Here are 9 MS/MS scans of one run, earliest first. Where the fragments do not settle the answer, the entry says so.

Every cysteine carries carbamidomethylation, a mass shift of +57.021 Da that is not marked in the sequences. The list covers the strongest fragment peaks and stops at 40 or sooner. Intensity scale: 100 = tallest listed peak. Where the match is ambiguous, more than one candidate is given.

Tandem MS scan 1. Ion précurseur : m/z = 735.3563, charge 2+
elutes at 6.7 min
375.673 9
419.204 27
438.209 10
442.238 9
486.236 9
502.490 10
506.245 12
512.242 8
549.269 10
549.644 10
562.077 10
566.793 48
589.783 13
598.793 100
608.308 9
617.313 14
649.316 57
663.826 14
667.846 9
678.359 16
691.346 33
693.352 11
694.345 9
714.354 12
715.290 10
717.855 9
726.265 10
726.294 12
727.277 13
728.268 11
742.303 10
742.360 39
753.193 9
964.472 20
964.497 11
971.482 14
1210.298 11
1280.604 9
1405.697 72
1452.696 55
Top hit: ATTPQTQHVSPM[+15.9949]R
How sure: secure, 99%
Peak assignments:
375.673 9 [none]
419.204 27 [y3]
438.209 10 [none]
442.238 9 [y4-CH4SO]
486.236 9 [y8 2+]
502.490 10 [none]
506.245 12 [y4]
512.242 8 [none]
549.269 10 [none]
549.644 10 [none]
562.077 10 [none]
566.793 48 [y10-CH4SO 2+]
589.783 13 [y10-H2O 2+]
598.793 100 [y10 2+]
608.308 9 [none]
617.313 14 [y11-CH4SO 2+]
649.316 57 [y11 2+]
663.826 14 [none]
667.846 9 [none]
678.359 16 [none]
691.346 33 [int PQTQHV]
693.352 11 [none]
694.345 9 [none]
714.354 12 [none]
715.290 10 [none]
717.855 9 [none]
726.265 10 [none]
726.294 12 [none]
727.277 13 [none]
728.268 11 [none]
742.303 10 [none]
742.360 39 [y6]
753.193 9 [none]
964.472 20 [b9]
964.497 11 [none]
971.482 14 [y8]
1210.298 11 [none]
1280.604 9 [y11-NH3]
1405.697 72 [none]
1452.696 55 [none]

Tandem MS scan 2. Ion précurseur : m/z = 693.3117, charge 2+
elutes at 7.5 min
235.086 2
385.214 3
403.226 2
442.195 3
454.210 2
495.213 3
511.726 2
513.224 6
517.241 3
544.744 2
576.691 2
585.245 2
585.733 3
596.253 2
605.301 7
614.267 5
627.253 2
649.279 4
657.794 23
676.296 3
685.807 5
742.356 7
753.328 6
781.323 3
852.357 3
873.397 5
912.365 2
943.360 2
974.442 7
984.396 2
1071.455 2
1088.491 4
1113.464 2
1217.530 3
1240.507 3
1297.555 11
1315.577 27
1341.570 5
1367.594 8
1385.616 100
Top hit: APENTMHAMQQK
How sure: secure, 99%
Peak assignments:
235.086 2 [none]
385.214 3 [y3-H2O]
403.226 2 [y3]
442.195 3 [none]
454.210 2 [none]
495.213 3 [b5-H2O]
511.726 2 [none]
513.224 6 [b5]
517.241 3 [y4-NH3]
544.744 2 [y9 2+]
576.691 2 [none]
585.245 2 [none]
585.733 3 [none]
596.253 2 [none]
605.301 7 [y5]
614.267 5 [none]
627.253 2 [none]
649.279 4 [y11-NH3 2+]
657.794 23 [y11 2+]
676.296 3 [none]
685.807 5 [none]
742.356 7 [y6]
753.328 6 [a7]
781.323 3 [b7]
852.357 3 [b8]
873.397 5 [y7]
912.365 2 [none]
943.360 2 [none]
974.442 7 [y8]
984.396 2 [none]
1071.455 2 [y9-NH3]
1088.491 4 [y9]
1113.464 2 [none]
1217.530 3 [y10]
1240.507 3 [none]
1297.555 11 [y11-NH3]
1315.577 27 [none]
1341.570 5 [none]
1367.594 8 [none]
1385.616 100 [parent]

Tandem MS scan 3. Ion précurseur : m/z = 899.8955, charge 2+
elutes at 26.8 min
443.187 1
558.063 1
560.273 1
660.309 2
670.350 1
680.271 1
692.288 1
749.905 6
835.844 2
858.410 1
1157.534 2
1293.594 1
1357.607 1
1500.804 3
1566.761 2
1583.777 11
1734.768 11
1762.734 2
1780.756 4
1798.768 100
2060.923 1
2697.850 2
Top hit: KM[+15.9949]DDSVGCLETAEEAK
How sure: uncertain, 60%
Not ruled out: anything else, uncertain, 40%
Peak assignments:
443.187 1 [none]
558.063 1 [none]
560.273 1 [none]
660.309 2 [none]
670.350 1 [none]
680.271 1 [none]
692.288 1 [b6]
749.905 6 [none]
835.844 2 [y15 2+]
858.410 1 [none]
1157.534 2 [none]
1293.594 1 [y12]
1357.607 1 [none]
1500.804 3 [none]
1566.761 2 [none]
1583.777 11 [none]
1734.768 11 [none]
1762.734 2 [none]
1780.756 4 [none]
1798.768 100 [none]
2060.923 1 [none]
2697.850 2 [none]

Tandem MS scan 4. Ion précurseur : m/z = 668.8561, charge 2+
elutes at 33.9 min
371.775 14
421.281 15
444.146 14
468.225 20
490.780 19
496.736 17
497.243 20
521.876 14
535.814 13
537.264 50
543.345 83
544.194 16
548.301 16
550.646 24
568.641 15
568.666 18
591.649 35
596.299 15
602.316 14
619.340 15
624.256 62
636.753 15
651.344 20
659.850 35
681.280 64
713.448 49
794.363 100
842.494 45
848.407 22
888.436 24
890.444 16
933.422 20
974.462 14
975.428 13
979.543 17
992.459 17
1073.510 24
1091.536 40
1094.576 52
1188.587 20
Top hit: LEDHEGLPTVVK
How sure: secure, 99%
Peak assignments:
371.775 14 [none]
421.281 15 [none]
444.146 14 [none]
468.225 20 [none]
490.780 19 [none]
496.736 17 [b9 2+]
497.243 20 [b9 2+ 13C]
521.876 14 [none]
535.814 13 [none]
537.264 50 [b10-H2O 2+]
543.345 83 [y5]
544.194 16 [none]
548.301 16 [none]
550.646 24 [none]
568.641 15 [none]
568.666 18 [none]
591.649 35 [none]
596.299 15 [none]
602.316 14 [none]
619.340 15 [none]
624.256 62 [b5]
636.753 15 [none]
651.344 20 [none]
659.850 35 [parent-H2O 2+]
681.280 64 [b6]
713.448 49 [y7]
794.363 100 [b7]
842.494 45 [y8]
848.407 22 [none]
888.436 24 [none]
890.444 16 [none]
933.422 20 [none]
974.462 14 [b9-H2O]
975.428 13 [none]
979.543 17 [y9]
992.459 17 [b9]
1073.510 24 [b10-H2O]
1091.536 40 [b10]
1094.576 52 [y10]
1188.587 20 [none]

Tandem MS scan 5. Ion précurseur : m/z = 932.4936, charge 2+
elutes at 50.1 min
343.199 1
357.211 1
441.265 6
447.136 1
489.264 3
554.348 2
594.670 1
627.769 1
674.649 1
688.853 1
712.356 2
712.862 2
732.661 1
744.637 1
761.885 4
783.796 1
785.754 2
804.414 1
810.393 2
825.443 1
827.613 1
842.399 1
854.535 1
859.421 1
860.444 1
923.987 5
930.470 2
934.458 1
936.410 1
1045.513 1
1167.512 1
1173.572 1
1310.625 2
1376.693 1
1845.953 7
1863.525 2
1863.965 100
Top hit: EIVVIHQDQEALNEVK
How sure: probable, 90%
Peak assignments:
343.199 1 [none]
357.211 1 [y3-H2O]
441.265 6 [b4]
447.136 1 [none]
489.264 3 [y4]
554.348 2 [b5]
594.670 1 [none]
627.769 1 [none]
674.649 1 [none]
688.853 1 [none]
712.356 2 [y12 2+]
712.862 2 [y12 2+ 13C]
732.661 1 [none]
744.637 1 [none]
761.885 4 [y13 2+]
783.796 1 [none]
785.754 2 [none]
804.414 1 [none]
810.393 2 [none]
825.443 1 [none]
827.613 1 [none]
842.399 1 [none]
854.535 1 [none]
859.421 1 [b15 2+]
860.444 1 [none]
923.987 5 [parent-NH3 2+]
930.470 2 [y8]
934.458 1 [none]
936.410 1 [none]
1045.513 1 [y9]
1167.512 1 [none]
1173.572 1 [y10]
1310.625 2 [y11]
1376.693 1 [none]
1845.953 7 [none]
1863.525 2 [none]
1863.965 100 [parent]

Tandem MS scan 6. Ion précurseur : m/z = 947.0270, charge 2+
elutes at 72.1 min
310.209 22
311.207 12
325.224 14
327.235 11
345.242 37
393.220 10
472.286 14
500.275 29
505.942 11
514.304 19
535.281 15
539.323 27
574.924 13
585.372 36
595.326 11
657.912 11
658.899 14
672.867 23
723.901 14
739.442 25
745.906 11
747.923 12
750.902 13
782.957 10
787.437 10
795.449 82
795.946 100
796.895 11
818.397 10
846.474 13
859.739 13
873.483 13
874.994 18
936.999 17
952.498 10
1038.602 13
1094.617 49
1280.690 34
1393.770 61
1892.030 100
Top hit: FGVPVIADGGIQTVGHVVK
How sure: probable, 90%
Peak assignments:
310.209 22 [int PVI]
311.207 12 [none]
325.224 14 [none]
327.235 11 [y3-H2O]
345.242 37 [y3]
393.220 10 [int VGHV]
472.286 14 [a5]
500.275 29 [b5]
505.942 11 [none]
514.304 19 [none]
535.281 15 [none]
539.323 27 [y5]
574.924 13 [none]
585.372 36 [none]
595.326 11 [none]
657.912 11 [none]
658.899 14 [none]
672.867 23 [none]
723.901 14 [none]
739.442 25 [y7]
745.906 11 [none]
747.923 12 [none]
750.902 13 [none]
782.957 10 [none]
787.437 10 [none]
795.449 82 [y16 2+]
795.946 100 [y16 2+ 13C]
796.895 11 [none]
818.397 10 [none]
846.474 13 [none]
859.739 13 [none]
873.483 13 [y18 2+]
874.994 18 [none]
936.999 17 [none]
952.498 10 [none]
1038.602 13 [none]
1094.617 49 [y11]
1280.690 34 [y13]
1393.770 61 [y14]
1892.030 100 [none]

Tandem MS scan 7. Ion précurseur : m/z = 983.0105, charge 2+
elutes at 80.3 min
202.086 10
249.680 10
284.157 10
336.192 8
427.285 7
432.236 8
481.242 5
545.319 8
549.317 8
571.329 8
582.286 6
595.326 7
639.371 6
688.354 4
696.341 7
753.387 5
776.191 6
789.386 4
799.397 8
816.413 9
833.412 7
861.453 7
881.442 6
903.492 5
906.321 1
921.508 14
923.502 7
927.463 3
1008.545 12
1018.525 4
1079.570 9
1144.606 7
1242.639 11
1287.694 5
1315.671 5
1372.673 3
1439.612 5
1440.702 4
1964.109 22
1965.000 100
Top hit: GYIFLEYASPAHALDAVK
How sure: probable, 90%
Peak assignments:
202.086 10 [none]
249.680 10 [none]
284.157 10 [none]
336.192 8 [none]
427.285 7 [none]
432.236 8 [y4]
481.242 5 [b4]
545.319 8 [y5]
549.317 8 [none]
571.329 8 [none]
582.286 6 [none]
595.326 7 [none]
639.371 6 [none]
688.354 4 [none]
696.341 7 [none]
753.387 5 [none]
776.191 6 [none]
789.386 4 [none]
799.397 8 [none]
816.413 9 [y15 2+]
833.412 7 [none]
861.453 7 [none]
881.442 6 [none]
903.492 5 [y9-H2O]
906.321 1 [none]
921.508 14 [y9]
923.502 7 [none]
927.463 3 [none]
1008.545 12 [y10]
1018.525 4 [none]
1079.570 9 [y11]
1144.606 7 [none]
1242.639 11 [y12]
1287.694 5 [none]
1315.671 5 [none]
1372.673 3 [none]
1439.612 5 [none]
1440.702 4 [none]
1964.109 22 [none]
1965.000 100 [parent]

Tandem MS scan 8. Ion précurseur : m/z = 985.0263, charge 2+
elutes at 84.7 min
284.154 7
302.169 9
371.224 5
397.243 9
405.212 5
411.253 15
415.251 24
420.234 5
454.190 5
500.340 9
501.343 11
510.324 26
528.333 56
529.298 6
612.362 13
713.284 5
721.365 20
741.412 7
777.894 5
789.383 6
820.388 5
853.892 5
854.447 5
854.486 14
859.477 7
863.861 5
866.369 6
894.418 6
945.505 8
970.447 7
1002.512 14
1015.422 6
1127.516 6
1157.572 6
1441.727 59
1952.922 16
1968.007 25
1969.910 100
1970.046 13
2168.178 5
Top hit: TVTLIPGDGIGPEISAAVMK
How sure: probable, 90%
Peak assignments:
284.154 7 [b3-H2O]
302.169 9 [b3]
371.224 5 [none]
397.243 9 [b4-H2O]
405.212 5 [none]
411.253 15 [none]
415.251 24 [b4]
420.234 5 [none]
454.190 5 [none]
500.340 9 [a5]
501.343 11 [none]
510.324 26 [b5-H2O]
528.333 56 [b5]
529.298 6 [none]
612.362 13 [none]
713.284 5 [none]
721.365 20 [y15 2+]
741.412 7 [none]
777.894 5 [y16 2+]
789.383 6 [none]
820.388 5 [none]
853.892 5 [none]
854.447 5 [b9]
854.486 14 [none]
859.477 7 [none]
863.861 5 [none]
866.369 6 [none]
894.418 6 [none]
945.505 8 [y9]
970.447 7 [none]
1002.512 14 [y10]
1015.422 6 [none]
1127.516 6 [none]
1157.572 6 [none]
1441.727 59 [y15]
1952.922 16 [none]
1968.007 25 [none]
1969.910 100 [none]
1970.046 13 [none]
2168.178 5 [none]

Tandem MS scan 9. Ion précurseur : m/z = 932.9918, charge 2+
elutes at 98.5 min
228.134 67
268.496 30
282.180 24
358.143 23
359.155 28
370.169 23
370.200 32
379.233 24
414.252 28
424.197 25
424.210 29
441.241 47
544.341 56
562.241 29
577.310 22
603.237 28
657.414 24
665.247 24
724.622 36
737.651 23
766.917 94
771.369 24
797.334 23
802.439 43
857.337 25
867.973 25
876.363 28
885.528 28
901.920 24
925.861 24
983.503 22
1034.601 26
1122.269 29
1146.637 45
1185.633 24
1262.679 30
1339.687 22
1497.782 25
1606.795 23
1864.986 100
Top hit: NLAAAYDNFVELVANLK
How sure: probable, 90%
Peak assignments:
228.134 67 [b2]
268.496 30 [none]
282.180 24 [none]
358.143 23 [none]
359.155 28 [none]
370.169 23 [none]
370.200 32 [b4]
379.233 24 [none]
414.252 28 [none]
424.197 25 [none]
424.210 29 [b5-NH3]
441.241 47 [b5]
544.341 56 [y5]
562.241 29 [none]
577.310 22 [none]
603.237 28 [none]
657.414 24 [y6]
665.247 24 [none]
724.622 36 [none]
737.651 23 [none]
766.917 94 [none]
771.369 24 [none]
797.334 23 [none]
802.439 43 [none]
857.337 25 [none]
867.973 25 [none]
876.363 28 [none]
885.528 28 [y8]
901.920 24 [none]
925.861 24 [none]
983.503 22 [none]
1034.601 26 [none]
1122.269 29 [none]
1146.637 45 [y10]
1185.633 24 [none]
1262.679 30 [none]
1339.687 22 [none]
1497.782 25 [none]
1606.795 23 [none]
1864.986 100 [none]

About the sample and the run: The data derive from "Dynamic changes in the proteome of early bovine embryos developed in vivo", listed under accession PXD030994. Sample origin: Bos taurus. The study follows proteome changes across preimplantation development of bovine embryos produced in vivo in superovulated, inseminated donor cows. Pools of embryos at successive stages (8-12 cell, morula, compact morula, blastocyst in these runs) were compared by label-free spectral counting, with pairwise comparisons between consecutive stages. The sample: strain: Holstein (donor dams); material: pooled embryos; setting: developed in vivo; time: blastocyst. Digestion was done with trypsin. Measurements were performed with timsTOF Pro as the instrument.